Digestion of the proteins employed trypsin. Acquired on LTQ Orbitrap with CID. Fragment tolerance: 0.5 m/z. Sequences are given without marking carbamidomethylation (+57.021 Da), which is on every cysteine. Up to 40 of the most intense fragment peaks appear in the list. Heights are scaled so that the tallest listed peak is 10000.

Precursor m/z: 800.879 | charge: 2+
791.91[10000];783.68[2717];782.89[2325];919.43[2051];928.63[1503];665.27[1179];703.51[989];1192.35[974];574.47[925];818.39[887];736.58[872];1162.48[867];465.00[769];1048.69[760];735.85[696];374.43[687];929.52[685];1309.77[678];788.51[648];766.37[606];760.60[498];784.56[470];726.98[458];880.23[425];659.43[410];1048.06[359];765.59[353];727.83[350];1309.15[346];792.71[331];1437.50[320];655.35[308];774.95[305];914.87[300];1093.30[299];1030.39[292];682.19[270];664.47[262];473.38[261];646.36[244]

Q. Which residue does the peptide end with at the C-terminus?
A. K, that is, lysine.

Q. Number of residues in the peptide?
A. Peptide length = 13 residues.

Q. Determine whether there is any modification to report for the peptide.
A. Modifications to report: none.

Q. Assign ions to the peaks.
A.
prec-H2O++: 791.91
b6: 783.68
y8: 919.43
b5-NH3: 665.27
y6: 703.51
y5: 574.47
y7: 818.39
y10: 1162.48
y9: 1048.69
y3: 374.43
y11: 1309.77
b6-NH3: 766.37
b6 isotope: 784.56
b6-H2O: 765.59
y11++: 655.35
b5: 682.19
b5-H2O: 664.47
y4: 473.38

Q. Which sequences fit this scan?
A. QYFNETDETVNLK, 99%

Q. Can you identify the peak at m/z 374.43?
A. That peak, m/z 374.43, is y3: the last 3 residues (NLK), charge 1+.

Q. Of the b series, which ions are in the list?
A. b5 and b6.